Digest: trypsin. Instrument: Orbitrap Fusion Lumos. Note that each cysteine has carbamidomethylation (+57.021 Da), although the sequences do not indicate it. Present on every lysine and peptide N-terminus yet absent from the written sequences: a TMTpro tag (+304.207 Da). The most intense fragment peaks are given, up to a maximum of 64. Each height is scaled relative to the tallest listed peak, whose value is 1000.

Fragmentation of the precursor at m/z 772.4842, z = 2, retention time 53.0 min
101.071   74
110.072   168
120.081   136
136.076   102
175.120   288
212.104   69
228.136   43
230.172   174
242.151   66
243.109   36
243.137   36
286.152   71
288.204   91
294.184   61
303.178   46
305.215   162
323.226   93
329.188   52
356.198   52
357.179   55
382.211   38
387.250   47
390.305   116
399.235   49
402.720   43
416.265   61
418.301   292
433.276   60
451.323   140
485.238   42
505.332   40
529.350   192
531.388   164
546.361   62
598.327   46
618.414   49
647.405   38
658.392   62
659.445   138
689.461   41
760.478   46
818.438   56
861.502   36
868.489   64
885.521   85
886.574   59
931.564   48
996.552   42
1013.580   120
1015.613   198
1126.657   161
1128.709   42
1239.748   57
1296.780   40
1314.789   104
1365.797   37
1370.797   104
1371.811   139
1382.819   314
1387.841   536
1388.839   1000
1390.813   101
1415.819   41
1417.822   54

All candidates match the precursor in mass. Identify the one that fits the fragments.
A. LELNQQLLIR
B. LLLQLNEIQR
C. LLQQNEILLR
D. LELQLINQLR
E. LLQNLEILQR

Choice E (LLQNLEILQR). Matching the b and y ions to the spectrum gives 4 for A, 8 for B, 8 for C, 6 for D and 14 for E.

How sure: very strong
Fragment assignments: 101.071 -> imm(Q) | 175.120 -> y1 | 286.152 -> y2-NH3 | 303.178 -> y2 | 305.215 -> intact tag | 357.179 -> int NLE | 390.305 -> a1 | 399.235 -> y3-NH3 | 416.265 -> y3 | 418.301 -> b1 | 485.238 -> int QNLE | 529.350 -> y4 | 531.388 -> b2 | 658.392 -> y5 | 659.445 -> b3 | 868.489 -> y7-NH3 | 885.521 -> y7 | 886.574 -> b5 | 996.552 -> y8-NH3 | 1013.580 -> y8 | 1015.613 -> b6 | 1126.657 -> y9 | 1128.709 -> b7